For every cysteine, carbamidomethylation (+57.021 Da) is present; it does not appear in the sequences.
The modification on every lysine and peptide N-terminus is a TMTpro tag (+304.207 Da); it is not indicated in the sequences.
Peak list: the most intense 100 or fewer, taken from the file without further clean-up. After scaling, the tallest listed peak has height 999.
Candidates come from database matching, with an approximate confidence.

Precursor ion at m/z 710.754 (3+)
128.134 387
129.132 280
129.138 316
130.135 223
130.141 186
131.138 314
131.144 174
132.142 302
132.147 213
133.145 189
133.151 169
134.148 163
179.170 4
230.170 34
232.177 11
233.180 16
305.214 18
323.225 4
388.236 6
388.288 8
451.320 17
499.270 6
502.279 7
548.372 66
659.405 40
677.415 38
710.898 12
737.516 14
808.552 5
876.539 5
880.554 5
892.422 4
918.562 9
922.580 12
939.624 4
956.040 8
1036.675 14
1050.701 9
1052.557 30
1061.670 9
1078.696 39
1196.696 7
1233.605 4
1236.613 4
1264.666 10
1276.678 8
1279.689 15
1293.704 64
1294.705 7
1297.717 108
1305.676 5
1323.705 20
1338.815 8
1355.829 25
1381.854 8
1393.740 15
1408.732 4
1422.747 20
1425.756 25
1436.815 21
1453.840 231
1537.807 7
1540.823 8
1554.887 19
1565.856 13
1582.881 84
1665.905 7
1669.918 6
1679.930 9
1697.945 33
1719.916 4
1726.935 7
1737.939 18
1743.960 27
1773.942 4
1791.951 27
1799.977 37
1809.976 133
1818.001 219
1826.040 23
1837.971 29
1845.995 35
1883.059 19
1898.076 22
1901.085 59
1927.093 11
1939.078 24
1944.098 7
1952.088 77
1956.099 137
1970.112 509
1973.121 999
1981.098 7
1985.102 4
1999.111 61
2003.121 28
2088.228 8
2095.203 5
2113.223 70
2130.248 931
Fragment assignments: 451.320 y1 +K; 548.372 y2 +P; 677.415 y3 +E; 1052.557 y6 +PYD; 1393.740 y9 +ANR; 737.516 b1 +K; 808.552 b2 +A; 1078.696 b4 +NR; 1338.815 b6 +PY; 1453.840 b7 +D; 1582.881 b8 +E; 1679.930 b9 +P; 659.405 y3-H2O; 1305.676 y8-NH3; 1061.670 b4-NH3; 1436.815 b7-NH3; 1565.856 b8-NH3; 1050.701 a4; 1554.887 a8; 2130.248 p; 305.214 intact tag; 128.134 tag reporter; 129.132 tag reporter; 129.138 tag reporter; 130.135 tag reporter; 130.141 tag reporter; 131.138 tag reporter; 131.144 tag reporter; 132.142 tag reporter; 132.147 tag reporter; 133.145 tag reporter; 133.151 tag reporter; 134.148 tag reporter
Interpretation: KANRPYDEPK, 90%
Modifications: only the fixed ones
Elemental formula: C77[13C]21H159N19[15N]6O26
Calculated mass: 2129.2415 Da
Share of listed intensity explained: 59%
Bonds covered: 7 of 9
Protein: Calretinin (Calb2, P47728)
Protein positions: 142-151
Protein's organism: Rattus norvegicus
Measured neutral mass: 2129.240 Da
Order not fixed by the main ion series: N3-R4, P5-Y6

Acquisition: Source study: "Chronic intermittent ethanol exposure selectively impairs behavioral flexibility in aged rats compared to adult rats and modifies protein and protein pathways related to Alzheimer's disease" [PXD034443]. Organism: Rattus norvegicus. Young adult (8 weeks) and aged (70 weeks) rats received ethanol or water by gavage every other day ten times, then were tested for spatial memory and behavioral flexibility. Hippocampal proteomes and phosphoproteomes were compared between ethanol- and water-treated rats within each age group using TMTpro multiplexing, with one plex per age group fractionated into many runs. Sample conditions: material: hippocampus; time: aged (70 weeks old at start); tmt mix: ethanol gavage and water gavage rats; fraction: 10. The digest was prepared with trypsin. The instrument was Q Exactive HF.